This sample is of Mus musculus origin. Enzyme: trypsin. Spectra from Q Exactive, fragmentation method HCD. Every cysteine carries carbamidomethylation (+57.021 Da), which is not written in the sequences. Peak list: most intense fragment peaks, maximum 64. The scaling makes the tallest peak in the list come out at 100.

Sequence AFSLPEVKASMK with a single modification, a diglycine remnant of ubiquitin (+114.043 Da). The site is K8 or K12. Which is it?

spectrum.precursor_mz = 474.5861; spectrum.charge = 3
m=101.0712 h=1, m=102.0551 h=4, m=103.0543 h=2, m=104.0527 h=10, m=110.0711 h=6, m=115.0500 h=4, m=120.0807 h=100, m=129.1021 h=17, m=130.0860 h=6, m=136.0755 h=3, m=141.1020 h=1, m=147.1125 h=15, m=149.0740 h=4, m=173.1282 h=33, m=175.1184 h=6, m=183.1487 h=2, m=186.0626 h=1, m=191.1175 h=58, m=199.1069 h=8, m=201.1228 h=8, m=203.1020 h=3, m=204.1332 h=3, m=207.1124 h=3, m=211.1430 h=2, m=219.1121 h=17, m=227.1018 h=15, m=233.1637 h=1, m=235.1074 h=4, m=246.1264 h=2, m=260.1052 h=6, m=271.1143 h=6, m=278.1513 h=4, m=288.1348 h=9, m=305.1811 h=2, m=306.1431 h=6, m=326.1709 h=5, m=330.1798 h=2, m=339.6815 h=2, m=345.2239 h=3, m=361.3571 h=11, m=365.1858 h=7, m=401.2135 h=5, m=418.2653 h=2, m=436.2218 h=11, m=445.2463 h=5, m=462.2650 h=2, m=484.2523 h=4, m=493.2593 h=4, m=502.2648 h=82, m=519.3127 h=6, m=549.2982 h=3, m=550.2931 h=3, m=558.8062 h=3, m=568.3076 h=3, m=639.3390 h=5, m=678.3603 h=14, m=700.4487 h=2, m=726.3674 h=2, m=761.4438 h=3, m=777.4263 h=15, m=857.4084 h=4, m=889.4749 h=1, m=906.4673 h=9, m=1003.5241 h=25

Modification site K8, peptide AFSLPEVK(+114.04)ASMK. Evidence: y1 at 147.1125, y3 at 365.1858 and y4 at 436.2218. Fits K8. Does not fit K12.

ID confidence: 99%
What each peak is: Imm-E (102.0551), Imm-M (104.0527), Imm-F (120.0807), y1-H2O (129.1021), y1-NH3 (130.0860), y1 (147.1125), internal SL-CO (173.1282), internal LP-CO (183.1487), a2 (191.1175), internal PE-CO (199.1069), internal SL (201.1228), internal FS-CO (207.1124), internal LP (211.1430), b2 (219.1121), internal PE (227.1018), internal FS (235.1074), y2 (278.1513), b3-H2O (288.1348), b3 (306.1431), internal PEV (326.1709), y5++ (339.6815), y3 (365.1858), b4-H2O (401.2135), y4 (436.2218), internal FSLP (445.2463), y8-H2O++ (493.2593), y8++ (502.2648), y9-NH3++ (550.2931), y9++ (558.8062), internal PEVK(+114.04) (568.3076), y5 (678.3603), y6 (777.4263), y7 (906.4673), y8 (1003.5241)